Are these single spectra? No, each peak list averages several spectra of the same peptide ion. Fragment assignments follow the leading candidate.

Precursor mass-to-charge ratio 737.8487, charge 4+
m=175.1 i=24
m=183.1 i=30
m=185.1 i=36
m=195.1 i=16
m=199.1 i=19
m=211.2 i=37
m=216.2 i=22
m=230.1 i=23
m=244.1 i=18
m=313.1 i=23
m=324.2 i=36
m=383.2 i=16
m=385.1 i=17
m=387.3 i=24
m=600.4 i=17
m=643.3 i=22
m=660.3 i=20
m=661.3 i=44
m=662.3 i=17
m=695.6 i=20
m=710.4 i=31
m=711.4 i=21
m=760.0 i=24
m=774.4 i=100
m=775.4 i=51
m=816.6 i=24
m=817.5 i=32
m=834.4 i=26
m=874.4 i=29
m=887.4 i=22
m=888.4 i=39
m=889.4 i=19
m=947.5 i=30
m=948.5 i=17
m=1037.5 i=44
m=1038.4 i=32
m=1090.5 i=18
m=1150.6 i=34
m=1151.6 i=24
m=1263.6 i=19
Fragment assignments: y1 (175.1), b2 (195.1), y3 (383.2), b6-H2O (643.3), y5-NH3 (660.3), b6 (661.3), b6 iso1 (662.3), y12^2+ (695.6), y13^2+ (760.0), y6 or b7 (774.4), y14^2+ (816.6), b8 (887.4), y7 (888.4), y7 iso1 (889.4)
Sequence: GHSYSEIIN[+0.9840]ESVIESVDSLNPFM[+15.9949]HAR
Probability correct: 0.65
Competing matches: GHSYSEIINESVIESVDSLN[+0.9840]PFM[+15.9949]HAR, 0.20

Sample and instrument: Species: Zea mays. The spectra were recorded with HCD fragmentation. Fragment tolerance: 0.5 m/z.